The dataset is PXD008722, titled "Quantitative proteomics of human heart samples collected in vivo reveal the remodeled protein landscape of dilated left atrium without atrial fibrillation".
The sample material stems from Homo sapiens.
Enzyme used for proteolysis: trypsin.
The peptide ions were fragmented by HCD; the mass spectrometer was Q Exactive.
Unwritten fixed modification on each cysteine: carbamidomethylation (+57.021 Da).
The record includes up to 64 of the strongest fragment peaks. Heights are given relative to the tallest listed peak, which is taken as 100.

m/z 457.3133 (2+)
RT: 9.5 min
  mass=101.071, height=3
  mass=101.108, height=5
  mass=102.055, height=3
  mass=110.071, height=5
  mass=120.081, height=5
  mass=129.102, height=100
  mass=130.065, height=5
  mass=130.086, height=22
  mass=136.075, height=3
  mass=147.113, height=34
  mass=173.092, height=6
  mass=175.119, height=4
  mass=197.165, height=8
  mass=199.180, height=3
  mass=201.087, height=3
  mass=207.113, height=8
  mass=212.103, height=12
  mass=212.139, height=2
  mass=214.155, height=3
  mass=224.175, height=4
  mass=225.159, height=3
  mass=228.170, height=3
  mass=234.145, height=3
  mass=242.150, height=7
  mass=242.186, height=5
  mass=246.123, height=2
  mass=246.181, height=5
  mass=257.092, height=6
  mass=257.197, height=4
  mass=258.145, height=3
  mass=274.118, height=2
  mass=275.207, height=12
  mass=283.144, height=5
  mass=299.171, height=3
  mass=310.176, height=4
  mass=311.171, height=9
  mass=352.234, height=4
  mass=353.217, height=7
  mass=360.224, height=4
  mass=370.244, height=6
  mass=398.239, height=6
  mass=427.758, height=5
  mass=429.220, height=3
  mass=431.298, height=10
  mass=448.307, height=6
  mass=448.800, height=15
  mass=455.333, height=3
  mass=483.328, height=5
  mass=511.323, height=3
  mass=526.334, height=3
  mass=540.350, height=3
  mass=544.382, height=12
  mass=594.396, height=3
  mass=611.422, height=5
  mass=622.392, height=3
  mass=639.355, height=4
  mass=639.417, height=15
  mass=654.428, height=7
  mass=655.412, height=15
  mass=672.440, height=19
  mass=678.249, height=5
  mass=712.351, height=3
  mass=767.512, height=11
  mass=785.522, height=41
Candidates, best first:
1. KLQIGVKK: 99%
Modifications: none
Calculated mass: 912.6120 Da
Share of listed intensity explained: 73%
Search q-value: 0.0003
Taxon: Homo sapiens
Measured neutral mass: 912.612 Da
Matched peaks:
| m/z | ion |
|---|---|
| 101.071 | imm. Q |
| 101.108 | a1 |
| 129.102 | y1-H2O |
| 130.086 | y1-NH3 |
| 147.113 | y1 |
| 214.155 | int LQ-CO |
| 224.175 | b2-H2O |
| 225.159 | b2-NH3 |
| 228.170 | int VK |
| 242.150 | int LQ |
| 242.186 | b2 |
| 257.197 | y2-H2O |
| 275.207 | y2 |
| 299.171 | int QIG |
| 352.234 | b3-H2O |
| 353.217 | b3-NH3 |
| 370.244 | b3 |
| 398.239 | int QIGV |
| 431.298 | y4 |
| 448.307 | prec-H2O++ |
| 448.800 | prec-NH3++ |
| 455.333 | a4 |
| 483.328 | b4 |
| 540.350 | b5 |
| 544.382 | y5 |
| 611.422 | a6 |
| 622.392 | b6-NH3 |
| 639.417 | b6 |
| 655.412 | y6-NH3 |
| 672.440 | y6 |
| 767.512 | b7 |
| 785.522 | y7 |